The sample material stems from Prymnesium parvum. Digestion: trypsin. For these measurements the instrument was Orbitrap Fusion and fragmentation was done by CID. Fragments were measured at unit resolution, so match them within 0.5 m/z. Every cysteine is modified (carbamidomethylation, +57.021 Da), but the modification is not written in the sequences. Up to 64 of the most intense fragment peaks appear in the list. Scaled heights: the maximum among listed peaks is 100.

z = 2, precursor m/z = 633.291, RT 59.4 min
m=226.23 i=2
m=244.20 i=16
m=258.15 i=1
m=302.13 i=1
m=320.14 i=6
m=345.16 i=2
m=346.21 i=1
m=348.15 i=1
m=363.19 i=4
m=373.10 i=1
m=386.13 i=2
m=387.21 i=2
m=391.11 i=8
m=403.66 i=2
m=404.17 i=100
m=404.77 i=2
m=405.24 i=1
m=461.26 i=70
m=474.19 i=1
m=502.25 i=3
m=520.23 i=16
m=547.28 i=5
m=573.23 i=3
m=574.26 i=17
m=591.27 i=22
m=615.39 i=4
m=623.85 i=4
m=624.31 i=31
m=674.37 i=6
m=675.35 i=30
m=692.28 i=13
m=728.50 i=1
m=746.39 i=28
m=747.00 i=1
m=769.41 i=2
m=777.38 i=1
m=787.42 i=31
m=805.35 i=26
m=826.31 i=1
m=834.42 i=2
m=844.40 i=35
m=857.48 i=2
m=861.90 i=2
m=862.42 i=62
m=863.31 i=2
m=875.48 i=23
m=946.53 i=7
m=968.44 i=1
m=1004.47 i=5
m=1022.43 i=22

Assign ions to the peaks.
y2 +PK at 244.20; y3 +C at 404.17; y4 +G at 461.26; y5 +I at 574.26; y6 +T at 675.35; y7 +A at 746.39; y8 +E at 875.48; y9 +A at 946.53; y10^2 +F at 547.28; b3 +GDF at 320.14; b4 +A at 391.11; b5 +E at 520.23; b6 +A at 591.27; b7 +T at 692.28; b8 +I at 805.35; b9 +G at 862.42; b10 +C at 1022.43; y2-H2O at 226.23; y3-H2O at 386.13; b3-H2O at 302.13; b5-H2O at 502.25; b6-H2O at 573.23; b7-H2O at 674.37; b8-H2O at 787.42; b9-H2O at 844.40; b10-H2O at 1004.47; a4 at 363.19; prec-H2O^2 at 624.31; b9+i at 863.31

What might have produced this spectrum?
GDFAEATIGCPK, probability 0.99

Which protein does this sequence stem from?
Glycerol-3-phosphate dehydrogenase [NAD(+)] (AB1Y20_003478, A0AB34JF36), residues 196 to 207.

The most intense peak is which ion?
m/z 404.17 is due to y3, that is, the last 3 residues (CPK), charge 1+.

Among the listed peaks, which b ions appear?
b3, b4, b5, b6, b7, b8, b9 and b10.